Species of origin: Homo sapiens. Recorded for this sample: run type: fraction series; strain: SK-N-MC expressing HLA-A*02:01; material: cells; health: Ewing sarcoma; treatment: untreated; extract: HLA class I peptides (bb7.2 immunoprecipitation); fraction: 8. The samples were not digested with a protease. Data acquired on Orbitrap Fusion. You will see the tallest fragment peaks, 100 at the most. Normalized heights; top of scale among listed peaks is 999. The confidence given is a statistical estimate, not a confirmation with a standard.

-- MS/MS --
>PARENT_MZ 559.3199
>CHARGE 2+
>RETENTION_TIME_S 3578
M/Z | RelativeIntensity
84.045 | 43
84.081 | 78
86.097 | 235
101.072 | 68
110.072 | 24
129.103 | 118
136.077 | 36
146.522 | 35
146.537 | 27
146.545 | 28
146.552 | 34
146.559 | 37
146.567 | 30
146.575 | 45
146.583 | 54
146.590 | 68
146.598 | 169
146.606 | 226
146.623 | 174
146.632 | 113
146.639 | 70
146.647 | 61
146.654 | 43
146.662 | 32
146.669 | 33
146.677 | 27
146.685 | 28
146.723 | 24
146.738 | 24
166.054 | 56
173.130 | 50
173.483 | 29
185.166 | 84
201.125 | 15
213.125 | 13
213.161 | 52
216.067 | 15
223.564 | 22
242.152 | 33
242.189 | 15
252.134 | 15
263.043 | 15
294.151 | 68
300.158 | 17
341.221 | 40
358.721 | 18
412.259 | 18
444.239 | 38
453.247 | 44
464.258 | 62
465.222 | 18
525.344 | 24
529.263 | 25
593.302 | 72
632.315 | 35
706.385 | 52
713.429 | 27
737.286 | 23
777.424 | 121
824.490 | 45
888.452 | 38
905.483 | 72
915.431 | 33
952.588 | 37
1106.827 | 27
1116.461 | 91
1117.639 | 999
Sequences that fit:
#1 VLQALEGLKM(+15.99) (almost certain)
Precursor mass error: +3.5 ppm | Intensity explained: 54% | Bond coverage: 7 of 9 | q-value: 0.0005 | Protein's organism: Homo sapiens | Measured neutral mass: 1116.625 Da | Order taken from the database: V1-L2, G7-L8
Fragment assignments: 1117.64 (prec), 86.10 (Imm-L/I), 777.42 (y7), 185.17 (a2), 84.08 (Imm-K-NH3), 593.30 (y5), 905.48 (y8), 294.15 (y2), 101.07 (Imm-Q), 464.26 (y4), 166.05 (y1), 213.16 (b2), 706.39 (y6), 824.49 (b8), 453.25 (y8++), 84.05 (Imm-E-H2O), 341.22 (b3), 888.45 (y8-NH3), 444.24 (y8-H2O++), 952.59 (b9), 713.43 (y7-CH4SO), 525.34 (b5), 412.26 (b4), 300.16 (int(LEG))